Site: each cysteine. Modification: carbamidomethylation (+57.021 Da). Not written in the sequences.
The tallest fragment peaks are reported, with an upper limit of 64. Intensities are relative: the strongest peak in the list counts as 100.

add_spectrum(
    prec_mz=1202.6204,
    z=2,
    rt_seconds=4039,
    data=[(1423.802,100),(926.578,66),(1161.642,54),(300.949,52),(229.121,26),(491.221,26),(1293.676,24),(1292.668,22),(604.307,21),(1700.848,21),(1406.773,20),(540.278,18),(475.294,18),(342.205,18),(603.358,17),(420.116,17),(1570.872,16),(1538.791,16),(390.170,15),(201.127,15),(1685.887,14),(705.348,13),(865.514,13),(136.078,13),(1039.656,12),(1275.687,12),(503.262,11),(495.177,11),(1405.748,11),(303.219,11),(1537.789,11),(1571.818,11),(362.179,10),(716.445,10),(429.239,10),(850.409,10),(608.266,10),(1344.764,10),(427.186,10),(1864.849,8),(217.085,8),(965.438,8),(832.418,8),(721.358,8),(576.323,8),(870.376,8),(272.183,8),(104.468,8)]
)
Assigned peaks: 136.078 immonium Y, 303.219 y2, 362.179 b3, 390.170 int(PYE), 491.221 b4, 604.307 b5, 705.348 b6, 850.409 b7-H2O, 1161.642 y10, 1292.668 y11, 1293.676 y11 M+1, 1405.748 y12
Leading candidate: TPYELTYMLMPLFVSEADRK [90%]
Error: +17.0 ppm; Intensity explained: 26%; Neutral mass: 2403.226 Da; Order not fixed by the main ion series: T1-Y3, Y7-M8, P11-D18, R19-K20

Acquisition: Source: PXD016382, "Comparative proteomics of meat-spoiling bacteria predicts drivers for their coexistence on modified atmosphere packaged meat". Experimental condition: material: bacterial cells; medium: meat simulation medium; time: exponential growth phase. Digestion was done with trypsin. Acquired on Q Exactive HF-X with HCD.